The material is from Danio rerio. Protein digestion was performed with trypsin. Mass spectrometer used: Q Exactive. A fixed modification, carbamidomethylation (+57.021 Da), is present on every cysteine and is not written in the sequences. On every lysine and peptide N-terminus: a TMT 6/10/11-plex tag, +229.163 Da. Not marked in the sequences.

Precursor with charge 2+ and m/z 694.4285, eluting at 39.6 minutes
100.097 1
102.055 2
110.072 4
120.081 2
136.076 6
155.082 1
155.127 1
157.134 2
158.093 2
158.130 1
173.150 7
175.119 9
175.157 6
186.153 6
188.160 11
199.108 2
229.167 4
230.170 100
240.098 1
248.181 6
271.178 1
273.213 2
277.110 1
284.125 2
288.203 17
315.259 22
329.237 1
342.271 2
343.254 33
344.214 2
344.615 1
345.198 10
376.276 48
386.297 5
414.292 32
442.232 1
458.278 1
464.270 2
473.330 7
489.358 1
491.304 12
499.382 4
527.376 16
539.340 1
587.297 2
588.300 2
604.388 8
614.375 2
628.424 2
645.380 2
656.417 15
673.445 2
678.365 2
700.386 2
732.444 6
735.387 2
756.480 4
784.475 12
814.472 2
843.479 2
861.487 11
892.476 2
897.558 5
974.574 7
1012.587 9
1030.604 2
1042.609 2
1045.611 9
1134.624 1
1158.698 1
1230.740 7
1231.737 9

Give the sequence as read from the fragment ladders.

A neutral mass of 1386.842 Da follows from the precursor at m/z 694.4285 with charge 2+.

y fragments, read from the C-terminus, starting with one water and one proton (19.018):
y1 376.276: +357.258 = K(+229.16)
y2 491.304: +115.028 = D
y3 604.388: +113.084 = L/I
y4 732.444: +128.056 = Q
y5 861.487: +129.043 = E
y6 974.574: +113.087 = L/I
y7 1045.611: +71.037 = A
Delta (MH+ - last y): 342.24 = L/I with the terminal +229.16

b ions in order from the N-terminus, measured from a proton (1.007):
b1 343.254: +342.247 = L/I with the terminal +229.16
b2 414.292: +71.038 = A
b3 527.376: +113.084 = L/I
b4 656.417: +129.041 = E
b5 784.475: +128.058 = Q
b6 897.558: +113.083 = L/I
b7 1012.587: +115.029 = D
Last b ion to whole peptide (MH+, less water): 357.25 = K(+229.16)

The sequence assigned to this spectrum is IAIEQLDK, and its computed mass is 1386.849 Da. The mass differences alone cannot distinguish L from I.

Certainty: very strong
What each peak is:
mz,ion
102.055,imm E
230.170,cleaved tag
315.259,a_1
343.254,b_1
376.276,y_1
386.297,a_2
414.292,b_2
442.232,internal AIEQ
491.304,y_2
499.382,a_3
527.376,b_3
604.388,y_3
628.424,a_4
656.417,b_4
732.444,y_4
756.480,a_5
784.475,b_5
843.479,y_5-H2O
861.487,y_5
897.558,b_6
974.574,y_6
1012.587,b_7
1045.611,y_7